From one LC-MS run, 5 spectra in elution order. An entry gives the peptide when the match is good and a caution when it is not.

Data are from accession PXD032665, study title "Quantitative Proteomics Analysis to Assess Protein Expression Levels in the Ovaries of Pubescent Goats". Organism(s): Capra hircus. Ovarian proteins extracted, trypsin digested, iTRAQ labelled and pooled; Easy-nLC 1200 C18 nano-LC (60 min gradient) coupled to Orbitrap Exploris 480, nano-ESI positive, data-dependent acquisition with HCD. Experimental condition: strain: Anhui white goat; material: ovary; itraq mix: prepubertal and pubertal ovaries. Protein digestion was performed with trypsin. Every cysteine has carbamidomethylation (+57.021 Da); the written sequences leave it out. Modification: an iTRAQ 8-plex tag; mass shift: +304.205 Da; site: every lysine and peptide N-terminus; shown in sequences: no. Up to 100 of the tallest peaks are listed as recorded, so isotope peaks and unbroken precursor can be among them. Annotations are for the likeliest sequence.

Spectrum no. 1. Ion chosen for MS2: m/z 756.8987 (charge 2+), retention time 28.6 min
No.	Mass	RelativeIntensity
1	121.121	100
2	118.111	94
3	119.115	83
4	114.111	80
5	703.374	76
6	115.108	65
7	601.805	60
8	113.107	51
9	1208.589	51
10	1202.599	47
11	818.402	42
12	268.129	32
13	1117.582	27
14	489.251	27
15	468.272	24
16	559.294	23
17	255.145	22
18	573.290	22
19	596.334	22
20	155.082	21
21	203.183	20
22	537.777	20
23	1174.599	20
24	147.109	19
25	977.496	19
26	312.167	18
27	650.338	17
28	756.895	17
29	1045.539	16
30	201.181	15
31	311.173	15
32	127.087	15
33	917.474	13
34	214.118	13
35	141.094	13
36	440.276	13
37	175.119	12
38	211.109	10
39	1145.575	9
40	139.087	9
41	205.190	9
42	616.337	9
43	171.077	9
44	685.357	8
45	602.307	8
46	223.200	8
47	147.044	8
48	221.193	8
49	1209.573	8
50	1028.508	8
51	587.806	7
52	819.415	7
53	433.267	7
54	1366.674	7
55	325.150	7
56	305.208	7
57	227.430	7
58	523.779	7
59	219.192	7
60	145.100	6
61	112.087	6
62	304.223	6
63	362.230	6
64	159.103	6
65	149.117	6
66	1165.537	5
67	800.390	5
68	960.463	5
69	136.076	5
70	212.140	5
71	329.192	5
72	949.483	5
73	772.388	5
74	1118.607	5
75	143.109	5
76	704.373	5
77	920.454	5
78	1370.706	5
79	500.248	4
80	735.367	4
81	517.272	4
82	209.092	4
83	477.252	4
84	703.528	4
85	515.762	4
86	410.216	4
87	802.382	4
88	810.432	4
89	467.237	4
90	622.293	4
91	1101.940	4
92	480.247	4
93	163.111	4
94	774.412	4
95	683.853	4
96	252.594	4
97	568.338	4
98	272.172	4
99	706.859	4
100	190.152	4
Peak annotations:
112.087 imm. R-NH3
113.107 tag reporter
114.111 tag reporter
115.108 tag reporter
118.111 tag reporter
119.115 tag reporter
121.121 tag reporter
136.076 imm. Y
175.119 y1
255.145 y2-NH3
272.172 y2
312.167 y3-NH3
329.192 y3
440.276 a1
468.272 b1
500.248 y5-NH3
517.272 y5
568.338 a2
596.334 b2
616.337 y6
685.357 y7-H2O
703.374 y7
704.373 y7 iso1
800.390 y8-H2O
810.432 b4
818.402 y8
917.474 y9
1028.508 y10-NH3
1045.539 y10
ID: YQVN(deam)SVSTGPR (secure)
Formula: C58[13C]7H105N18[15N]O22 | Bond coverage: 9 of 10

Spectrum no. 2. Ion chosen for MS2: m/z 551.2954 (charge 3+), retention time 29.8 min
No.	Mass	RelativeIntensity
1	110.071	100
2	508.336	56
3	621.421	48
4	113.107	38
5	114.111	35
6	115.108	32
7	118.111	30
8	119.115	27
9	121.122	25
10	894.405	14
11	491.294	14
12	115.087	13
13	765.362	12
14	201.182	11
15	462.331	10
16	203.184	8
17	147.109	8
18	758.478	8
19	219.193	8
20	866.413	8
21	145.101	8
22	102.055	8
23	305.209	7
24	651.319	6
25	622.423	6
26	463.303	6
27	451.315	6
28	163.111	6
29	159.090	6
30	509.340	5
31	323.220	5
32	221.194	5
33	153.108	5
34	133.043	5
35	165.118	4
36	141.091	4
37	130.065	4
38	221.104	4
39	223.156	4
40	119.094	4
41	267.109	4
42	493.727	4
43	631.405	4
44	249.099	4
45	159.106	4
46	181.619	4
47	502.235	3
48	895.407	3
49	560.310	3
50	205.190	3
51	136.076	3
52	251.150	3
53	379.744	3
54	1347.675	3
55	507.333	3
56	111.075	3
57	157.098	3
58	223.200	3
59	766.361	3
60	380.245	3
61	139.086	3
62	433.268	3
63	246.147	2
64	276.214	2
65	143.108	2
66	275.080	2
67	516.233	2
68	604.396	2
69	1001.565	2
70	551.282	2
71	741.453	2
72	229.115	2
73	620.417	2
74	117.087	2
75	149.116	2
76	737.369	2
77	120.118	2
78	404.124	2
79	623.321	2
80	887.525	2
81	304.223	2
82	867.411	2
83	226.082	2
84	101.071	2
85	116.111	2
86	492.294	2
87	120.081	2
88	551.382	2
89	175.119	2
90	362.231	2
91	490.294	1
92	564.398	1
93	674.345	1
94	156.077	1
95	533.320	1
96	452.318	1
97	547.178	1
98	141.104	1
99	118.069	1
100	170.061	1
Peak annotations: nothing assigned
ID: no peptide assigned

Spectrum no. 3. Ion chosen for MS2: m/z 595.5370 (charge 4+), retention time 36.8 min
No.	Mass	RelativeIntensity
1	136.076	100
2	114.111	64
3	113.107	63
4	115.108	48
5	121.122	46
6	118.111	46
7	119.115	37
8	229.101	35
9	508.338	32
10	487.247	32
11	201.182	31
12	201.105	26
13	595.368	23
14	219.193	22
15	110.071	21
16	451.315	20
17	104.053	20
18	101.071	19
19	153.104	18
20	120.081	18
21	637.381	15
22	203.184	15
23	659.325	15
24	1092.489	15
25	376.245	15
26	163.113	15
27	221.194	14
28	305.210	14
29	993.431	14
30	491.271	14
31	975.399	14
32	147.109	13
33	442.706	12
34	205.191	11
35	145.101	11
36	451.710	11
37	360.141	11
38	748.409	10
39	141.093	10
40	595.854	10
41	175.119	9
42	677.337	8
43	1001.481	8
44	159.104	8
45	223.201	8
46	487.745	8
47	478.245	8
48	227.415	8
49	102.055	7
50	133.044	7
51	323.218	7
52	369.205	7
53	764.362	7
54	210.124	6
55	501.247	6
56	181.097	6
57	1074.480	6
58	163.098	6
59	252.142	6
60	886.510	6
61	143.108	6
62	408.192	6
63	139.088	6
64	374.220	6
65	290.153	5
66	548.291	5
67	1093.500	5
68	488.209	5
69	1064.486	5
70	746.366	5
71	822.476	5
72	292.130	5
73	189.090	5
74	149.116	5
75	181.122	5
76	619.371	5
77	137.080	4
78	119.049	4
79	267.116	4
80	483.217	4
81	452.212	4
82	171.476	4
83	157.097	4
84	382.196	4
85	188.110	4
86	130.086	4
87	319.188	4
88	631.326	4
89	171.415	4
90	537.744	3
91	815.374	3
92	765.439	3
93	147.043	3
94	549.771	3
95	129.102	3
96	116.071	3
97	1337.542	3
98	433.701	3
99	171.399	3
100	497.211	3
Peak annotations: nothing assigned
ID: unassigned

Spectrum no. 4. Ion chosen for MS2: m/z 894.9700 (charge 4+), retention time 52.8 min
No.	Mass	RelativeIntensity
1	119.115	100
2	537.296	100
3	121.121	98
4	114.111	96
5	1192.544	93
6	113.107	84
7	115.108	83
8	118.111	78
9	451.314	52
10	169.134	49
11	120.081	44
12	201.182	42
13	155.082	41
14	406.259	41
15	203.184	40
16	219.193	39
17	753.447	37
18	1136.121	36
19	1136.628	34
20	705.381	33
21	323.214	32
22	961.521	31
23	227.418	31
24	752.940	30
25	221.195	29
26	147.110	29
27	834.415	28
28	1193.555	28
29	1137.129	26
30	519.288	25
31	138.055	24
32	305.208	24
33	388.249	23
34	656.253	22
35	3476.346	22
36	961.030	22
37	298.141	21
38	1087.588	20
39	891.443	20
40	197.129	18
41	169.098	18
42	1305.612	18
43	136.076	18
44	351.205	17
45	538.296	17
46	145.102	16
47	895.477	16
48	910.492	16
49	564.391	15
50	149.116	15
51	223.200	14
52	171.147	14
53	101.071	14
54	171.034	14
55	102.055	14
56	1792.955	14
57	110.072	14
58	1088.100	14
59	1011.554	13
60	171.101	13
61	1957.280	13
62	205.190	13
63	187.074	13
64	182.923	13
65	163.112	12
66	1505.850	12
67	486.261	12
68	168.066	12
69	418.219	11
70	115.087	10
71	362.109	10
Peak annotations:
102.055 imm. E
113.107 tag reporter
114.111 tag reporter
115.108 tag reporter
118.111 tag reporter
119.115 tag reporter
121.121 tag reporter
305.208 tag ion
406.259 b1
451.314 y1
519.288 b2-H2O
537.296 b2
538.296 b2 iso1
564.391 y2
705.381 b4
752.940 y10^2
753.447 y10^2 iso1
834.415 b5
891.443 b6
910.492 y12^2
961.030 y13^2
1087.588 y16^2
1136.121 y17^2
1136.628 y17^2 iso1
1137.129 y17^2 iso2
1192.544 b9
1193.555 b9 iso1
1305.612 b10
ID: TMPAEGADDIPGPVTWEPRPENSIFLK as its M+1 isotope (probable)
Formula: C147[13C]14H251N39[15N]2O48S | Bond coverage: 13 of 26

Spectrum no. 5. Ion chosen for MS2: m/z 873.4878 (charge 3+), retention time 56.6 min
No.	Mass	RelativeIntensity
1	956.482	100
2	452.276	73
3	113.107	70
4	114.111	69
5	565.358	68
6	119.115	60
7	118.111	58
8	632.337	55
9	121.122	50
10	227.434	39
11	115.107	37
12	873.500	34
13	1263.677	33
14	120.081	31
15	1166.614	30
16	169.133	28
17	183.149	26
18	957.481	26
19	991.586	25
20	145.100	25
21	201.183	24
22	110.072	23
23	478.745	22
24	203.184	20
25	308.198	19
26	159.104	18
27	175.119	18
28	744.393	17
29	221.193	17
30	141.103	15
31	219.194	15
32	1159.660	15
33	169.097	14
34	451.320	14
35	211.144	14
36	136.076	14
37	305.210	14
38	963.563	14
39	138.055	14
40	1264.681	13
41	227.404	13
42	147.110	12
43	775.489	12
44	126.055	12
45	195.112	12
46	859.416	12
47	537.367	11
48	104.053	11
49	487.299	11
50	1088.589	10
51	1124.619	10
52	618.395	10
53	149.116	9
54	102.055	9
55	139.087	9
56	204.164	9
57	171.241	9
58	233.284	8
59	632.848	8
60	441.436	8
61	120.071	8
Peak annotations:
102.055 imm. E
113.107 tag reporter
114.111 tag reporter
115.107 tag reporter
118.111 tag reporter
119.115 tag reporter
121.122 tag reporter
141.103 internal PA-CO
169.097 internal PA
175.119 y1
183.149 internal IP-CO
195.112 internal PP
211.144 internal IP
305.210 tag ion
308.198 internal PPI
452.276 b1
478.745 y8^2
487.299 y4
537.367 a2
565.358 b2
632.337 y11^2
744.393 y6
775.489 b4
859.416 y7
956.482 y8
957.481 y8 iso1
991.586 b6
1159.660 b8
1166.614 y10
1263.677 y11
1264.681 y11 iso1
ID: FIPLSEPAPVPPIPN(deam)EQQLAR (secure)
Formula: C114[13C]7H192N29[15N]O34 | Bond coverage: 12 of 20 | Taxon: Capra hircus